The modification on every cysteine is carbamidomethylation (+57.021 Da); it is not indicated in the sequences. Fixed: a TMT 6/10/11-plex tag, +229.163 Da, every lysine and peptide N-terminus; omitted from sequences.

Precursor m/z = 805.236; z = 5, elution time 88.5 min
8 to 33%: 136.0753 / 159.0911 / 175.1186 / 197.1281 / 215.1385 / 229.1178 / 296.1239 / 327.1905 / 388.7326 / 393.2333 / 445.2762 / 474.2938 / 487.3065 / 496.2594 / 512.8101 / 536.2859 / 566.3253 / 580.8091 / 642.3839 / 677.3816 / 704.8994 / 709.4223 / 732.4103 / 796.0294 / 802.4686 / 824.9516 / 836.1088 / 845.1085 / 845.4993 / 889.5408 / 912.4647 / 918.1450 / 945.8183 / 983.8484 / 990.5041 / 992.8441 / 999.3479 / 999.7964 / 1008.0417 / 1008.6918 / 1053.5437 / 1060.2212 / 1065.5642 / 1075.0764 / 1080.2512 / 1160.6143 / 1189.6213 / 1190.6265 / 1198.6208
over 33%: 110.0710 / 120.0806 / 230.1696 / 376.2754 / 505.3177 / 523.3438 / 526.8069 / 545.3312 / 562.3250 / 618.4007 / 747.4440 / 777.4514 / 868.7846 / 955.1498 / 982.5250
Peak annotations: immonium H at 110.0710, immonium F at 120.0806, immonium Y at 136.0753, internal LD at 229.1178, whole tag at 230.1696, y1 at 376.2754, b1 at 393.2333, y2-H2O at 487.3065, y2 at 505.3177, y3 at 618.4007, b4 at 732.4103, y4 at 747.4440, b10++ at 824.9516, b18+++ at 845.1085, b5 at 845.4993, b19+++ at 868.7846, b20+++ at 912.4647, b21+++ at 955.1498, b13++ at 982.5250, b22+++ at 992.8441, b15-H2O++ at 1065.5642, b17-H2O++ at 1189.6213, b17++ at 1198.6208
Ranking: {"YLPELMAEKDSLDPSFTHAMQLLSVEIEK": "99%"}
Mods: only the fixed ones | Calculated monoisotopic mass: 4021.1401 Da | From protein: KH domain-containing, RNA-binding, signal transduction-associated protein 1 (Khdrbs1, Q60749) | Residues: 103-131 | Taxon: Mus musculus | Precursor neutral mass: 4021.144 Da | Order taken from the database: L2-E4, M6-D10, S11-D13, P14-T17, L23-V25

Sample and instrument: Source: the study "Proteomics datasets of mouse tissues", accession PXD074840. The sample under study is from Mus musculus. Conditions of this sample: strain: C57BL/6N; sex: male and female mixed in TMT set. Protease: trypsin. For these measurements the instrument was Orbitrap Exploris 240 and fragmentation was done by HCD.